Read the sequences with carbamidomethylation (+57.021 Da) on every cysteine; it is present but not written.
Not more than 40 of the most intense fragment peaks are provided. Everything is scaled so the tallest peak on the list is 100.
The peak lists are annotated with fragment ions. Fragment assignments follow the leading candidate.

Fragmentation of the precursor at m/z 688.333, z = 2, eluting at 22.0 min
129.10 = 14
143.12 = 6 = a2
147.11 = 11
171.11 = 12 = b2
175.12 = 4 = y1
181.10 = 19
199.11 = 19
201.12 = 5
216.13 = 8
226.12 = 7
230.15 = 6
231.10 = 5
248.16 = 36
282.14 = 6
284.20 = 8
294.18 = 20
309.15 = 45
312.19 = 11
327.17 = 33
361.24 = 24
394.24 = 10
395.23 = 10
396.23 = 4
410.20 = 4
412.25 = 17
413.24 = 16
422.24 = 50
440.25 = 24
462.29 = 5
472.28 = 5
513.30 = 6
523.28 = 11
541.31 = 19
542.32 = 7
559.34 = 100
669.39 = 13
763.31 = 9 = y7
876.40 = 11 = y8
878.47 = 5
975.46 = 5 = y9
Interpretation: AVTEVINACDAGR - 0.90
Monoisotopic mass: 1374.6562 Da
Share of listed intensity explained: 7%
Cleavages seen: 5 of 12
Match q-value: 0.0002
Observed mass: 1374.651 Da
Order taken from the database: A1-V2, T3-E4, N7-G12

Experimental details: Sample conditions: organism: human gut metagenome; material: feces (ex vivo cultured gut microbiota). Proteolytic enzyme: trypsin. The measurements used Orbitrap Exploris 480 as the mass spectrometer and HCD for fragmentation.